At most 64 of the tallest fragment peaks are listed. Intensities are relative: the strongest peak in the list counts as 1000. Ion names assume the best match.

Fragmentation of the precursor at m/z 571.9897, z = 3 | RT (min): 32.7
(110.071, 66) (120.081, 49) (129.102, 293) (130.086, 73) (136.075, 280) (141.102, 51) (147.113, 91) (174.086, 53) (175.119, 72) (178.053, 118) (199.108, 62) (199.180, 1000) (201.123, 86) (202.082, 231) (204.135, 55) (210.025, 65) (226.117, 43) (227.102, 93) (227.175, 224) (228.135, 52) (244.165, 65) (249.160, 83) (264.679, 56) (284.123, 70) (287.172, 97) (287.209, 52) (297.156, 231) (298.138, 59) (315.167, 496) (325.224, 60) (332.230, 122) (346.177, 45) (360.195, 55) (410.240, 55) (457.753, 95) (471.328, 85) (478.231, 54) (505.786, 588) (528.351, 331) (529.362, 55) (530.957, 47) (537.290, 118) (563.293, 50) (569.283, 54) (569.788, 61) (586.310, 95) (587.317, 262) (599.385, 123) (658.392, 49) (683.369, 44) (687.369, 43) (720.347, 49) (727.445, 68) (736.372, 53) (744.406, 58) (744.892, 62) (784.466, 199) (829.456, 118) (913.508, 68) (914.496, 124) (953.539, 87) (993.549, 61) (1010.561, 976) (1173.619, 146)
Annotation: 147.11: y1 +K | 332.23: y2 +K[Carbamidomethyl] | 528.35: y4 +PV | 264.68: y4++ | 599.39: y5 +A | 727.45: y6 +Q | 784.47: y7 +G | 913.51: y8 +E | 1010.56: y9 +P | 505.79: y9++ | 1173.62: y10 +Y | 587.32: y10++ | 687.37: y12++ +SL | 227.18: b2 +LI | 129.10: y1-H2O | 130.09: y1-NH3 | 410.24: b4-H2O | 199.18: a2 | 174.09: int. NS-CO | 199.11: int. PE-CO | 201.12: int. SL | 202.08: int. NS | 227.10: int. PE | 228.14: int. IN | 284.12: int. PEG | 297.16: int. QAP | 315.17: int. INS | 478.23: int. NSLY | 136.08: imm. Y
Peptide call: LINSLYPEGQAPVK[Carbamidomethyl]K, 75%

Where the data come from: The sample analysed here came from Mus musculus. Sample conditions: material: keratinocytes; genotype: Cre-inducible TurboID-MAP3K1 transgenic. Proteins were cut into peptides with trypsin. Fragment spectra were generated by HCD and measured on Orbitrap Eclipse.